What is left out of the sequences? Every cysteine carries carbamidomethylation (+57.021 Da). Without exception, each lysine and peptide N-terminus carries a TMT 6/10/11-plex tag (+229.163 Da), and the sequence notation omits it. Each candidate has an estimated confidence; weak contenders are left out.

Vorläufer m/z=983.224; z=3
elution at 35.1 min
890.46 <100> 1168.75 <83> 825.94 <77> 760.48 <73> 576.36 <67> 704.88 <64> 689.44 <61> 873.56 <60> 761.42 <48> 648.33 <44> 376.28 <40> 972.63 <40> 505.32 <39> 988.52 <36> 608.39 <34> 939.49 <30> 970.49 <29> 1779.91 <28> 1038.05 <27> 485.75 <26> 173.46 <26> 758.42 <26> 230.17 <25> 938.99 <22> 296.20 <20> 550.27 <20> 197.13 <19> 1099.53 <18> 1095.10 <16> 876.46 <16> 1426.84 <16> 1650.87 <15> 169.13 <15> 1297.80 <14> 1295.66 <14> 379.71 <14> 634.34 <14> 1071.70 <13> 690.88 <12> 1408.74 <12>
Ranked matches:
- AWRDPDEPVLLEEPVVLALAEK 99%
Matched intensity: 91%
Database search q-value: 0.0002
Source protein: Aldo-keto reductase family 1 member A1 (AKR1A1, P14550)
Location: 219-240
Measured neutral mass: 2946.650 Da
Residues whose order the peaks leave open: A1-D4, P5-D6, P8-V9
Matched peaks: 376.28 = y1, 505.32 = y2, 576.36 = y3, 689.44 = y4, 760.48 = y5, 873.56 = y6, 972.63 = y7, 1071.70 = y8, 1168.75 = y9, 1297.80 = y10, 1426.84 = y11, 758.42 = b4, 379.71 = b4 2+, 970.49 = b6, 485.75 = b6 2+, 1099.53 = b7, 550.27 = b7 2+, 1295.66 = b9, 648.33 = b9 2+, 1408.74 = b10, 704.88 = b10 2+, 761.42 = b11 2+, 1650.87 = b12, 825.94 = b12 2+, 1779.91 = b13, 890.46 = b13 2+, 938.99 = b14 2+, 988.52 = b15 2+, 1038.05 = b16 2+, 169.13 = int(PV-CO), 197.13 = int(PV), 296.20 = int(PVV), 230.17 = whole tag, 939.49 = b14 2+ iso1

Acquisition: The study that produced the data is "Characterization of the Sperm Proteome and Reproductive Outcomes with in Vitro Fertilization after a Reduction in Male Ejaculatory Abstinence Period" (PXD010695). The sample was prepared from Homo sapiens. Digestion was done with trypsin. Recorded with HCD fragmentation (instrument: Orbitrap Fusion).